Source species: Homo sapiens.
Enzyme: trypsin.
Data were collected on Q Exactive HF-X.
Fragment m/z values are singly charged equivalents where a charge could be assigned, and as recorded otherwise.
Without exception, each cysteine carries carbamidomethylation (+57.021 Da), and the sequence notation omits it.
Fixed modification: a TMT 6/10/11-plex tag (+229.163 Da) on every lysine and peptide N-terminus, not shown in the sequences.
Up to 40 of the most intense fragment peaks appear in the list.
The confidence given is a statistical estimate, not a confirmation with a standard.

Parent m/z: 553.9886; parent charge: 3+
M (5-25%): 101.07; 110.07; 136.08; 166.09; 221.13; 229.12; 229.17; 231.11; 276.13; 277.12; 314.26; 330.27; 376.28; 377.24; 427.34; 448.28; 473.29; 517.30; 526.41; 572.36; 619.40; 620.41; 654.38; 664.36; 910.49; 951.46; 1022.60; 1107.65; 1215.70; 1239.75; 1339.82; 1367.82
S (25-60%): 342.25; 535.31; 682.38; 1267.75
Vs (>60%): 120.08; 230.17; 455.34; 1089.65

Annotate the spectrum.
166.09 y1 +F; 377.24 b1 +F; 448.28 b2 +A; 535.31 b3 +S; 682.38 b4 +F; 910.49 b6 +ID; 1267.75 b7 +K; 276.13 y2-H2O; 277.12 y2-NH3; 517.30 b3-H2O; 664.36 b4-H2O; 654.38 a4; 1239.75 a7; 572.36 DKV internal; 101.07 immonium Q; 120.08 immonium F; 230.17 cleaved tag

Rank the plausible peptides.
FASFIDKVQF
ID confidence: very high, 99%

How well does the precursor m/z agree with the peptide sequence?
Theoretical m/z 553.9885; mass error +0.1 ppm.

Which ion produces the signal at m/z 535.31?
Ion b3 is the peak at m/z 535.31: the first 3 residues (FAS), charge 1+.